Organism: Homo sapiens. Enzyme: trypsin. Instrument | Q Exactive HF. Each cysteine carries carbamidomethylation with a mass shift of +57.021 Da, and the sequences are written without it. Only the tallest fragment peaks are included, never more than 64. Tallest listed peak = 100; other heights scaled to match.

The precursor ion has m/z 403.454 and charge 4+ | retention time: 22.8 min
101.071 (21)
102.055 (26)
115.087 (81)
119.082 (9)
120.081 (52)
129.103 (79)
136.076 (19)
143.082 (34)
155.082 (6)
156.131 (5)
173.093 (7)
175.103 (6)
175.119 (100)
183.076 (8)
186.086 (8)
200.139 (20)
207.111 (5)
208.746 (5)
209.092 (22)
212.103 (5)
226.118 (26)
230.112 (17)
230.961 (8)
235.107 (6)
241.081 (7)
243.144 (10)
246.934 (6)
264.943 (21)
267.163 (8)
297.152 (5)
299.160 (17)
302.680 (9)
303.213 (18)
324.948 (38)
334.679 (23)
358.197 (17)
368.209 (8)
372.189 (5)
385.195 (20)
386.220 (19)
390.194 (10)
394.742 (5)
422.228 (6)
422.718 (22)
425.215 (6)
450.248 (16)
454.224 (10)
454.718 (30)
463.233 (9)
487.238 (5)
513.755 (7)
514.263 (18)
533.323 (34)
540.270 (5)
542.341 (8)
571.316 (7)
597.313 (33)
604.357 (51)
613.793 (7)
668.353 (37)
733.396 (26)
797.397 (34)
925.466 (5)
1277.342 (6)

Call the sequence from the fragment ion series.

Neutral precursor mass: 1609.787 Da, from m/z 403.454 at charge 4+.

y ladder from the C-terminus, baseline water + proton = 19.018:
y1 175.119: +156.101 = R
y2 303.213: +128.094 = K
y3 450.248: +147.035 = M(+15.99)
y4 597.313: +147.065 = F
y5 668.353: +71.040 = A
y6 797.397: +129.044 = E
y7 925.466: +128.069 = Q
MH+ exceeds the last y ion by 685.33, corresponding to an unassigned stretch

In the b series, reading runs from the N-terminus and begins at a proton (1.007):
b2 143.082: +142.075 = a gap consistent with A + A
b? 514.263: +371.181 = an unassigned stretch

Across the two ladders, b 514.263 to the complement of y 925.466: 172.07 = perhaps A + T (order unknown)

From these steps alone: <gap 142.075><gap 371.181><gap 172.07>QEAFM(+15.99)KR.

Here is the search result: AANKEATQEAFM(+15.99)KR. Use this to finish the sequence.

AA accounts for the 142.075 gap (calc. 142.074).
NKE accounts for the 371.181 gap (calc. 371.180).
AT accounts for the 172.07 gap (calc. 172.085).
Its calculated mass is 1609.788 Da, and the precursor gives 1609.787.

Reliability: 99%
Marked peaks: 101.071 [Q immonium]; 102.055 [E immonium]; 115.087 [a2]; 120.081 [F immonium]; 143.082 [b2]; 155.082 [internal-AT-H2O]; 173.093 [internal-AT]; 175.119 [y1]; 186.086 [internal-AN]; 212.103 [internal-TQ-H2O]; 230.112 [internal-TQ]; 243.144 [internal-NK]; 267.163 [y4-CH4SO++]; 299.160 [y4++]; 302.680 [y5-CH4SO++]; 303.213 [y2]; 334.679 [y5++]; 372.189 [internal-NKE]; 390.194 [y6-H2O++]; 450.248 [y3]; 454.224 [y7-H2O++]; 454.718 [y7-NH3++]; 463.233 [y7++]; 513.755 [y8++]; 514.263 [b5]; 540.270 [y9-H2O++]; 597.313 [y4]; 604.357 [y5-CH4SO]; 613.793 [y10++]; 668.353 [y5]; 733.396 [y6-CH4SO]; 797.397 [y6]; 925.466 [y7]